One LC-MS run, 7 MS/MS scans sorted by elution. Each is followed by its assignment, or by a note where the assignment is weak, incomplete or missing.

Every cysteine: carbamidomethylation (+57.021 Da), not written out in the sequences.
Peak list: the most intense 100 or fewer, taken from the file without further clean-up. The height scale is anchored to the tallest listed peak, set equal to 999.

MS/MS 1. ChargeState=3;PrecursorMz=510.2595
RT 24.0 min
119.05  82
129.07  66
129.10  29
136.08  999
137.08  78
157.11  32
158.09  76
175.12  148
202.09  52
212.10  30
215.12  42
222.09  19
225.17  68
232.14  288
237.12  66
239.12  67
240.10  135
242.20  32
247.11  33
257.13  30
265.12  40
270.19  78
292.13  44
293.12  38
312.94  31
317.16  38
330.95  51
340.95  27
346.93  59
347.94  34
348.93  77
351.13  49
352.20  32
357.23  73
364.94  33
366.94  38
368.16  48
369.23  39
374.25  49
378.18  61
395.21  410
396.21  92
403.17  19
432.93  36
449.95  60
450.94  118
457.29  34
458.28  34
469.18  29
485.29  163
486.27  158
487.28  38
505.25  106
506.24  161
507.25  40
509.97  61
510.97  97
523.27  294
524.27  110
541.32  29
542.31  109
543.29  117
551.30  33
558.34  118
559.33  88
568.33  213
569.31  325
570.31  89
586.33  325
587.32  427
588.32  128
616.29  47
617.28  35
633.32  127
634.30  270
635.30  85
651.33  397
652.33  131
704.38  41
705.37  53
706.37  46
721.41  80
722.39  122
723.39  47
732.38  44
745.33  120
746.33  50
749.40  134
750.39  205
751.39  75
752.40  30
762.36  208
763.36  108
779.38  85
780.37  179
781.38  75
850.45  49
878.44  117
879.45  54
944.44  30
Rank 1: RISQTYQ[Deamidated]QQYGR
ID confidence: 0.50
Also possible: RISQ[Deamidated]TYQQQYGR (0.45)
Localization is not certain.
Neutral mass: 1527.757 Da
Peak assignments for the leading candidate:
175.12	y1
232.14	y2
395.21	y3
523.27	y4
651.33	y5
780.37	y6
270.19	b2
357.23	b3
485.29	b4
586.33	b5
749.40	b6
878.44	b7
157.11	y1-H2O
158.09	y1-NH3
215.12	y2-NH3
378.18	y3-NH3
505.25	y4-H2O
506.24	y4-NH3
634.30	y5-NH3
568.33	b5-H2O
569.31	b5-NH3
732.38	b6-NH3
242.20	a2
457.29	a4
558.34	a5
721.41	a6
850.45	a7
237.12	int(TY-CO)
247.11	int(TY-H2O)
257.13	int(QQ)
265.12	int(TY)
292.13	int(QY)
293.12	int(YQ[Deamidated])
136.08	imm. Y
137.08	imm. Y 13C
396.21	y3 13C
507.25	y4-NH3 13C
524.27	y4 13C
570.31	b5-NH3 13C
635.30	y5-NH3 13C
652.33	y5 13C
781.38	y6 13C
879.45	b7 13C

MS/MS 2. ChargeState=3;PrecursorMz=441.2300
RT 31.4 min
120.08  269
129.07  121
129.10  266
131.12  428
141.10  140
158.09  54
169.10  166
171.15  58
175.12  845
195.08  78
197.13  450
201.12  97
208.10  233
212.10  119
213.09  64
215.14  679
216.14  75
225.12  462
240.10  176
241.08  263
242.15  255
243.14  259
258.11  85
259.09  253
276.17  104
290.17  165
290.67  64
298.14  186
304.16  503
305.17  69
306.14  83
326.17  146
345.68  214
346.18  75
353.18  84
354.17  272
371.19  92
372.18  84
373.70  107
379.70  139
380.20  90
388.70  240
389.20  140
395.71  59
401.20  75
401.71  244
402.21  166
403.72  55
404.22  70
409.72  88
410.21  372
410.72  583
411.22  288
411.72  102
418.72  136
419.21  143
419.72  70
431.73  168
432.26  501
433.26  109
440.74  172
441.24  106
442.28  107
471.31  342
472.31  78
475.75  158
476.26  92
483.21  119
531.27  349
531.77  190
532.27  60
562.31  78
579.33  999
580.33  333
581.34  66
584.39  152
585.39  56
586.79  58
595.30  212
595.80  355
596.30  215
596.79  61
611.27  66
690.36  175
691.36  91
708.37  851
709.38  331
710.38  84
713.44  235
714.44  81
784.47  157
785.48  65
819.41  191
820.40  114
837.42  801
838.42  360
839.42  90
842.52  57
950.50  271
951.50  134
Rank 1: LQEIEEFKER at M+1
ID confidence: 0.50
Also possible: LQ[Deamidated]EIEEFKER (0.40)
The 1 Da shift has two readings: isotope or deamidation.
Neutral mass: 1320.668 Da (M+1 peak)
Peak assignments for the leading candidate:
175.12	y1
304.16	y2
432.26	y3
579.33	y4
290.17	y4²⁺
708.37	y5
837.42	y6
419.21	y6²⁺
950.50	y7
475.75	y7²⁺
242.15	b2
371.19	b3
158.09	y1-NH3
562.31	y4-NH3
690.36	y5-H2O
345.68	y5-H2O²⁺
819.41	y6-H2O
410.21	y6-H2O²⁺
531.27	y8-H2O²⁺
595.30	y9-H2O²⁺
595.80	y9-NH3²⁺
225.12	b2-NH3
353.18	b3-H2O
354.17	b3-NH3
215.14	int(EI-CO)
240.10	int(QE-H2O)
241.08	int(EE-H2O)
243.14	int(EI)
258.11	int(QE)
259.09	int(EE)
276.17	int(FK)
372.18	int(EIE)
120.08	imm. F
216.14	int(EI-CO) 13C
290.67	y4²⁺ 13C
305.17	y2 13C
346.18	y5-H2O²⁺ 13C
419.72	y6²⁺ 13C
433.26	y3 13C
476.26	y7²⁺ 13C
531.77	y8-H2O²⁺ 13C
532.27	y8-H2O²⁺ 13C2
580.33	y4 13C
581.34	y4 13C2
596.30	y9-NH3²⁺ 13C
596.79	y9-NH3²⁺ 13C2
709.38	y5 13C
710.38	y5 13C2
820.40	y6-H2O 13C
838.42	y6 13C
839.42	y6 13C2
951.50	y7 13C

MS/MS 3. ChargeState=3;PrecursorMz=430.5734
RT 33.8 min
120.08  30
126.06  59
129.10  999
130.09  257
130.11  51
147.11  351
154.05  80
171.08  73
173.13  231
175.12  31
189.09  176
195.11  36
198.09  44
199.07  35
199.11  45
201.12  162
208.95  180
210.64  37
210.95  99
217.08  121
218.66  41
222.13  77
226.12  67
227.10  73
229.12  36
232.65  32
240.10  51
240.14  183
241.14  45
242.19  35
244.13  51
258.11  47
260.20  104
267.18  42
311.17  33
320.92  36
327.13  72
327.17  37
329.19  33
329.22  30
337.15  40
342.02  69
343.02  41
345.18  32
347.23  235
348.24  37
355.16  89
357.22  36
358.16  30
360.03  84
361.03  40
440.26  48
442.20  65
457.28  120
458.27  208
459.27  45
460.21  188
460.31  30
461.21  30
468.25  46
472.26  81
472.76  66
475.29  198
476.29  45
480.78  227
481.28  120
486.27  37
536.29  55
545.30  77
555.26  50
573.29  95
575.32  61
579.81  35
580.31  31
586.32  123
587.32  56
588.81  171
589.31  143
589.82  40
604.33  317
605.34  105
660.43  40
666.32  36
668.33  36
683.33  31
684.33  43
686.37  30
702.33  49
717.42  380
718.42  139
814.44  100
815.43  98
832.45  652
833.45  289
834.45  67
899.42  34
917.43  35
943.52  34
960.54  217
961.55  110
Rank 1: ISQ[Deamidated]KDIEQSIK
ID confidence: 0.99
Cleavages seen: 10 of 10 | Neutral mass: 1288.698 Da
Peak assignments:
147.11	y1
260.20	y2
347.23	y3
475.29	y4
604.33	y5
717.42	y6
832.45	y7
960.54	y8
480.78	y8²⁺
545.30	y9²⁺
588.81	y10²⁺
201.12	b2
458.27	b4
573.29	b5
686.37	b6
129.10	y1-H2O
130.09	y1-NH3
242.19	y2-H2O
329.22	y3-H2O
457.28	y4-H2O
586.32	y5-H2O
814.44	y7-H2O
943.52	y8-NH3
472.26	y8-NH3²⁺
536.29	y9-H2O²⁺
579.81	y10-H2O²⁺
173.13	a2
189.09	int(SQ[Deamidated]-CO)
199.07	int(SQ[Deamidated]-H2O)
217.08	int(SQ[Deamidated])
229.12	int(DI)
240.10	int(EQ-H2O)
244.13	int(KD)
258.11	int(EQ)
311.17	int(QSI-H2O)
327.17	int(SQ[Deamidated]K-H2O)
329.19	int(QSI)
345.18	int(SQ[Deamidated]K)
357.22	int(KDI)
358.16	int(DIE)
460.21	int(SQ[Deamidated]KD)
130.11	y1-H2O 13C
348.24	y3 13C
459.27	b4 13C
461.21	int(SQ[Deamidated]KD) 13C
472.76	y8-NH3²⁺ 13C
476.29	y4 13C
481.28	y8²⁺ 13C
580.31	y10-H2O²⁺ 13C
589.31	y10²⁺ 13C
589.82	y10²⁺ 13C2
605.34	y5 13C
718.42	y6 13C
833.45	y7 13C
834.45	y7 13C2
961.55	y8 13C

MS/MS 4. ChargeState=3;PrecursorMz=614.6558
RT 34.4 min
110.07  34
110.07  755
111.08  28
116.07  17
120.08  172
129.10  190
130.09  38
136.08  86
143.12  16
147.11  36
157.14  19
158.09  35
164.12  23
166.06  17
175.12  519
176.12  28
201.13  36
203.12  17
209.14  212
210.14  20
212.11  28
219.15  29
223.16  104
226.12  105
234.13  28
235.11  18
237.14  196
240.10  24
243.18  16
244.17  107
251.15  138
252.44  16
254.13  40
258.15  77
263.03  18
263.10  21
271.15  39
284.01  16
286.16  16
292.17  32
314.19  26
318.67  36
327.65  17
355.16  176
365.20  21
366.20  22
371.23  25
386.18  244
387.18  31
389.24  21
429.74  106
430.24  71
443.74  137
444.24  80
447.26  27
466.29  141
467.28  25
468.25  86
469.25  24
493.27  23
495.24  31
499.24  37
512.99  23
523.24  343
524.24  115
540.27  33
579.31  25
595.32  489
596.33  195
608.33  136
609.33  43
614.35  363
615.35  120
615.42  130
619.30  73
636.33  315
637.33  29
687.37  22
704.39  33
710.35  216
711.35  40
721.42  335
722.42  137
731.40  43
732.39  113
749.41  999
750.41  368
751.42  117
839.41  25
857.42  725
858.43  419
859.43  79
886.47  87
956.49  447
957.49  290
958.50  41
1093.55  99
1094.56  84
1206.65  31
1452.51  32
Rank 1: NRN[Deamidated]HLLHVFDEYKR
ID confidence: 0.98
Cleavages seen: 10 of 13 | Neutral mass: 1840.946 Da
Peak assignments:
175.12	y1
595.32	y4
710.35	y5
857.42	y6
956.49	y7
1093.55	y8
271.15	b2
386.18	b3
523.24	b4
636.33	b5
318.67	b5²⁺
749.41	b6
886.47	b7
443.74	b7²⁺
493.27	b8²⁺
158.09	y1-NH3
839.41	y6-H2O
254.13	b2-NH3
619.30	b5-NH3
731.40	b6-H2O
732.39	b6-NH3
495.24	a4
608.33	a5
721.42	a6
209.14	int(HV-CO)
223.16	int(HL-CO)
235.11	int(FD-CO)
237.14	int(HV)
251.15	int(HL)
263.10	int(FD)
292.17	int(YK)
499.24	int(HVFD)
110.07	imm. H
120.08	imm. F
136.08	imm. Y
111.08	imm. H 13C
176.12	y1 13C
210.14	int(HV-CO) 13C
387.18	b3 13C
444.24	b7²⁺ 13C
524.24	b4 13C
596.33	y4 13C
609.33	a5 13C
637.33	b5 13C
711.35	y5 13C
722.42	a6 13C
750.41	b6 13C
751.42	b6 13C2
858.43	y6 13C
859.43	y6 13C2
957.49	y7 13C
958.50	y7 13C2
1094.56	y8 13C

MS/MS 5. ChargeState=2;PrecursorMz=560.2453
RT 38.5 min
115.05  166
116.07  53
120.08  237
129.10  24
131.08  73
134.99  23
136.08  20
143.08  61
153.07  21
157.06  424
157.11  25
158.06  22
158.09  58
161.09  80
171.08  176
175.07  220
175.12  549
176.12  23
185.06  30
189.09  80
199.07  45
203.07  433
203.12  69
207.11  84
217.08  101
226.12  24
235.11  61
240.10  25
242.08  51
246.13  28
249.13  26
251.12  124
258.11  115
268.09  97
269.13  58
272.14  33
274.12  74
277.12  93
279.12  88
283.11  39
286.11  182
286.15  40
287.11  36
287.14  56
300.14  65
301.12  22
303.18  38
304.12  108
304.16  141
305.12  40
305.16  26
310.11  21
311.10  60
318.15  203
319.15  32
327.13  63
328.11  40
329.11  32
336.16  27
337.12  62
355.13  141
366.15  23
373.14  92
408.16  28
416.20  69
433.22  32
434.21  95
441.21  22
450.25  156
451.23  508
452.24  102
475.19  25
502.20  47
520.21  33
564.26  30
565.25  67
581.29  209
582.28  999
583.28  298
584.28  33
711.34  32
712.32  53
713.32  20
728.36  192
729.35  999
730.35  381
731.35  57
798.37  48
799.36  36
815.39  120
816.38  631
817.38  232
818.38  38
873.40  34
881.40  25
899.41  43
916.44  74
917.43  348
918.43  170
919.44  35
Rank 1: SDTSFMFQ[Deamidated]R
ID confidence: 0.99
Cleavages seen: 7 of 8 | Neutral mass: 1118.476 Da
Peak assignments:
175.12	y1
304.16	y2
451.23	y3
582.28	y4
729.35	y5
816.38	y6
917.43	y7
203.07	b2
304.12	b3
157.11	y1-H2O
158.09	y1-NH3
286.15	y2-H2O
287.14	y2-NH3
433.22	y3-H2O
434.21	y3-NH3
564.26	y4-H2O
565.25	y4-NH3
712.32	y5-NH3
798.37	y6-H2O
899.41	y7-H2O
185.06	b2-H2O
286.11	b3-H2O
373.14	b4-H2O
520.21	b5-H2O
175.07	a2
161.09	int(TS-CO)
171.08	int(TS-H2O)
189.09	int(TS)
199.07	int(DT-H2O)
207.11	int(SF-CO)
217.08	int(DT)
235.11	int(SF)
249.13	int(FQ[Deamidated]-CO)
251.12	int(FM-CO)
277.12	int(FQ[Deamidated])
279.12	int(FM)
318.15	int(TSF-H2O)
336.16	int(TSF)
366.15	int(SFM)
408.16	int(MFQ[Deamidated])
120.08	imm. F
176.12	y1 13C
287.11	b3-H2O 13C
305.12	b3 13C
305.16	y2 13C
319.15	int(TSF-H2O) 13C
452.24	y3 13C
583.28	y4 13C
584.28	y4 13C2
713.32	y5-NH3 13C
730.35	y5 13C
731.35	y5 13C2
817.38	y6 13C
818.38	y6 13C2
918.43	y7 13C
919.44	y7 13C2

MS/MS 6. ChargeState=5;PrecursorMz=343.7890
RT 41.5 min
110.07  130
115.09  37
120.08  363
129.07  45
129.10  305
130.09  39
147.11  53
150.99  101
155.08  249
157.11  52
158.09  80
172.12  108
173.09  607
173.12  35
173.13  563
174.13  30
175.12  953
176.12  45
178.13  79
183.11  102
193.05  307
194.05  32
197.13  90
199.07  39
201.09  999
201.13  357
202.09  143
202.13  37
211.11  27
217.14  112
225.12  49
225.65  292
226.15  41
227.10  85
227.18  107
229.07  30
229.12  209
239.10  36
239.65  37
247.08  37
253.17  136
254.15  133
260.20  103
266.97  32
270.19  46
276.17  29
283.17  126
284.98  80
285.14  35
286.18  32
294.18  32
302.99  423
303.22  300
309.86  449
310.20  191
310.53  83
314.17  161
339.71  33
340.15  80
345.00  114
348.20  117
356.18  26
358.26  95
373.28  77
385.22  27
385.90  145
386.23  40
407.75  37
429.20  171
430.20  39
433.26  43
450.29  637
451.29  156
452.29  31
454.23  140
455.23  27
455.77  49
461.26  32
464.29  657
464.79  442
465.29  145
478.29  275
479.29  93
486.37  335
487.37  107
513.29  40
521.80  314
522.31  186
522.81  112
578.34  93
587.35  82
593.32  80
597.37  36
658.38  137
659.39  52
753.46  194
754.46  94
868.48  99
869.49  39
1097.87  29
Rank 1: AEIDMLDIRAHFKR
ID confidence: 0.99
Cleavages seen: 12 of 13 | Neutral mass: 1713.909 Da
Peak assignments:
175.12	y1
303.22	y2
450.29	y3
587.35	y4
294.18	y4²⁺
658.38	y5
407.75	y6²⁺
464.29	y7²⁺
309.86	y7³⁺
521.80	y8²⁺
348.20	y8³⁺
578.34	y9²⁺
385.90	y9³⁺
201.09	b2
314.17	b3
429.20	b4
157.11	y1-H2O
158.09	y1-NH3
433.26	y3-NH3
455.77	y7-NH3²⁺
513.29	y8-NH3²⁺
173.09	a2
286.18	a3
201.13	int(ID-CO)
229.12	int(ID)
247.08	int(DM)
270.19	int(IR)
276.17	int(FK)
285.14	int(HF)
356.18	int(AHF)
385.22	int(DIR)
478.29	int(IRAH)
110.07	imm. H
120.08	imm. F
176.12	y1 13C
202.09	b2 13C
202.13	int(ID-CO) 13C
310.20	y7³⁺ 13C
310.53	y7³⁺ 13C2
386.23	y9³⁺ 13C
430.20	b4 13C
451.29	y3 13C
464.79	y7²⁺ 13C
465.29	y7²⁺ 13C2
479.29	int(IRAH) 13C
522.31	y8²⁺ 13C
522.81	y8²⁺ 13C2
659.39	y5 13C

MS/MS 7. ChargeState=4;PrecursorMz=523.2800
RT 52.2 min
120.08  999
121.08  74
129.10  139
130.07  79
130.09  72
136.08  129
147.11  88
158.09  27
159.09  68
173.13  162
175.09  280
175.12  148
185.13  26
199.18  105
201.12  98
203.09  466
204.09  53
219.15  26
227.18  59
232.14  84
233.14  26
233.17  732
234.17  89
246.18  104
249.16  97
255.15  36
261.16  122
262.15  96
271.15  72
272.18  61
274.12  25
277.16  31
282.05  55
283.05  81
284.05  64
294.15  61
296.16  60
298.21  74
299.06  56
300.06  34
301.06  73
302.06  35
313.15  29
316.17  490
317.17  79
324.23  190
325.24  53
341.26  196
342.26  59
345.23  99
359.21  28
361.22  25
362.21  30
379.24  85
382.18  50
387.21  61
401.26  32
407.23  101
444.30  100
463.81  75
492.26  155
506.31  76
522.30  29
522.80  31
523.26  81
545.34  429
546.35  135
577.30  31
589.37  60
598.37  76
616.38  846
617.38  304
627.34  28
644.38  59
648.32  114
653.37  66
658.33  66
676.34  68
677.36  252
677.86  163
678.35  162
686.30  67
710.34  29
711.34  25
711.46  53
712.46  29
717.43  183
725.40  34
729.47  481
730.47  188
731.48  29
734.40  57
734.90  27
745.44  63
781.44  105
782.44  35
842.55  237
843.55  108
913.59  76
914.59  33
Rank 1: [Gln->pyro-Glu]-QAENGMYIRMALLATVLGR
ID confidence: 0.99
Cleavages seen: 9 of 18 | Neutral mass: 2089.091 Da
Peak assignments:
175.12	y1
232.14	y2
345.23	y3
444.30	y4
545.34	y5
616.38	y6
729.47	y7
842.55	y8
913.59	y9
158.09	y1-NH3
598.37	y6-H2O
711.46	y7-H2O
298.21	int(ALL)
316.17	int(MAL)
136.08	imm. Y
233.14	y2 13C
317.17	int(MAL) 13C
546.35	y5 13C
617.38	y6 13C
712.46	y7-H2O 13C
730.47	y7 13C
843.55	y8 13C
914.59	y9 13C

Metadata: The sample comes from Homo sapiens. Digested with trypsin. Dissociation method: HCD.